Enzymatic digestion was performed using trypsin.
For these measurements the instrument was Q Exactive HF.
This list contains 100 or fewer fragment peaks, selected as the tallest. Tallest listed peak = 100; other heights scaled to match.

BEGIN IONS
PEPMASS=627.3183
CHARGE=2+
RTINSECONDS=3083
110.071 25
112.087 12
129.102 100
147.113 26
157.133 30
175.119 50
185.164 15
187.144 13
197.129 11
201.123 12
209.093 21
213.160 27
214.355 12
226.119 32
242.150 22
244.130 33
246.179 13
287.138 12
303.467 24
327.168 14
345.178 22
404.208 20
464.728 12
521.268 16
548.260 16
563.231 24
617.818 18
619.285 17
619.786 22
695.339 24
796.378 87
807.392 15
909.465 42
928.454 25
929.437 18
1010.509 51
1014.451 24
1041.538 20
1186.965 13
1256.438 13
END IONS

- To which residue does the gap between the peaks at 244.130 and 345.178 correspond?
  A gap of 101.048 fits threonine (T), residue mass 101.048.

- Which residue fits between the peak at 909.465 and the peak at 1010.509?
  The gap is 101.044, which matches threonine (T), residue mass 101.048.

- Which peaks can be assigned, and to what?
  175.119 -> y1 | 548.260 -> y4 | 695.339 -> y5 | 796.378 -> y6 | 909.465 -> y7 | 1010.509 -> y8 | 244.130 -> b2 | 345.178 -> b3 | 226.119 -> b2-18 | 327.168 -> b3-18 | 112.087 -> immonium R-17

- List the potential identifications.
  DKTITFMNQR
Certainty: secure
Could also be: -

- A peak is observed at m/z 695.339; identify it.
  The m/z 695.339 peak is y5, meaning the last 5 residues (FMNQR), charge 1+.

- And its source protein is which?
  3-oxoacyl-(Acyl-carrier-protein) reductase (BATR1942_00935, A0ABM5LTX5), residues 89 to 98.